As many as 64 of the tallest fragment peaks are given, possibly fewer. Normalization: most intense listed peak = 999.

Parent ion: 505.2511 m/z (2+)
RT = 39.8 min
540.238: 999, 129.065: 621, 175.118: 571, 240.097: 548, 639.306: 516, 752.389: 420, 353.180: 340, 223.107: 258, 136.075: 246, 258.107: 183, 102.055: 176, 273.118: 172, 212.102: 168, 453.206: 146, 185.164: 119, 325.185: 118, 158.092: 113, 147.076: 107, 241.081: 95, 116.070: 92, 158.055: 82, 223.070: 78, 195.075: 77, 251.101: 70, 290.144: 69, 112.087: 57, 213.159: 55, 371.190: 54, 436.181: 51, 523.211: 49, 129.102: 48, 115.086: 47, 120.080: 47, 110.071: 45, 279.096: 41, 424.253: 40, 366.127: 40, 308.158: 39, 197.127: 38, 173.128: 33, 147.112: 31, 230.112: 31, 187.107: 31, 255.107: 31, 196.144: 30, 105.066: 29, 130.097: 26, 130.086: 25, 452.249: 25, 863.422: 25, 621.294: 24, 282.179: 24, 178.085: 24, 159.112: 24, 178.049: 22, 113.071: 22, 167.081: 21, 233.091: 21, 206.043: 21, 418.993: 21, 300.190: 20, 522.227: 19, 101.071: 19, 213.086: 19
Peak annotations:
101.07,Q immonium
102.06,a1
112.09,R-NH3 immonium
136.08,Y immonium
158.09,y1-NH3
159.11,int. VS-CO
175.12,y1
185.16,int. LV-CO
187.11,int. VS
213.16,int. LV
223.11,int. SY-CO
230.11,a2
233.09,int. SY-H2O
240.10,b2-H2O
241.08,b2-NH3
251.10,int. SY
258.11,b2
273.12,y2-NH3
279.10,int. YD
282.18,int. LVS-H2O
290.14,y2
300.19,int. LVS
353.18,b3-H2O
366.13,int. SYD
371.19,b3
436.18,y3-NH3
452.25,b4-H2O
453.21,y3
522.23,y4-H2O
523.21,y4-NH3
540.24,y4
621.29,y5-H2O
639.31,y5
752.39,y6
863.42,y7-NH3
Best hit: EQLVSYDR 99%
Modified residues: none; Molecular formula: C43H68N12O16; Calculated mass: 1008.4876 Da; Backbone bonds with an ion: 6 of 7; Source protein: Small ribosomal subunit protein uS9 (bma-rps-16, A0A0J9XMG4); Location: 107-114; Neutral mass: 1008.488 Da; Residues the ladder does not order: E1-Q2

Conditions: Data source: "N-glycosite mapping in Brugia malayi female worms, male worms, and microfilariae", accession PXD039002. The sample analysed here came from Brugia malayi. The sample: material: microfilariae; time: microfilariae; treatment: PNGase F deglycosylation in 18O water; extract: total tryptic peptides (no enrichment). Enzyme used for proteolysis: trypsin. Precursors were fragmented using HCD; instrument: Q Exactive.